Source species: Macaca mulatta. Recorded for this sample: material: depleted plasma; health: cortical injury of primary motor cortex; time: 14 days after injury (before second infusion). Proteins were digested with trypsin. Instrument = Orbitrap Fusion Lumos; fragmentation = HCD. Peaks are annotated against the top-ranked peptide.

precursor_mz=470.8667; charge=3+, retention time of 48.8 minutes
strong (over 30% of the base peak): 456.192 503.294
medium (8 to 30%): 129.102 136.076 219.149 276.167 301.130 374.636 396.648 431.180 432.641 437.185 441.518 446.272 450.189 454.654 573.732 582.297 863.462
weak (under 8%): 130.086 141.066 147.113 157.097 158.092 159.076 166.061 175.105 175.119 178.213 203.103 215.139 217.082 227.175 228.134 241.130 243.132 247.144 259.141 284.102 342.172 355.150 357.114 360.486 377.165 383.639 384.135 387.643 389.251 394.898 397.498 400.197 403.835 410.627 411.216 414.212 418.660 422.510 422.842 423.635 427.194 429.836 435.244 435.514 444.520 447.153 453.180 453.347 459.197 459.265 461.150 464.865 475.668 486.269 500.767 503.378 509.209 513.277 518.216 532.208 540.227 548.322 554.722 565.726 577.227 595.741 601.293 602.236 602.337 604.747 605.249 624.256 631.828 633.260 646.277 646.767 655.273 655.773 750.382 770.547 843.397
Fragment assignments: {"175.12": "y1 +R", "276.17": "y2 +T", "389.25": "y3 +L", "446.27": "y4 +G", "503.29": "y5 +G", "377.17": "y7++ +PD[Cation:Ca]", "540.23": "y9++ +YY", "360.49": "y9+++", "604.75": "y10++ +E", "655.27": "y11++ +T", "437.19": "y11+++", "203.10": "b2 +TT", "158.09": "y1-NH3", "259.14": "y2-NH3", "486.27": "y5-NH3", "595.74": "y10-H2O++", "464.87": "precursor-H2O+++", "228.13": "GGL internal", "136.08": "imm Y", "605.25": "y10++ iso1", "655.77": "y11++ iso1"}
Proposed peptide: TTEYYPDGGLTR, carrying a calcium ion in place of two protons (+37.947 Da) at an undetermined site - high
Protein match: Apolipoprotein(a) (LPA, P14417)
Location: 655-666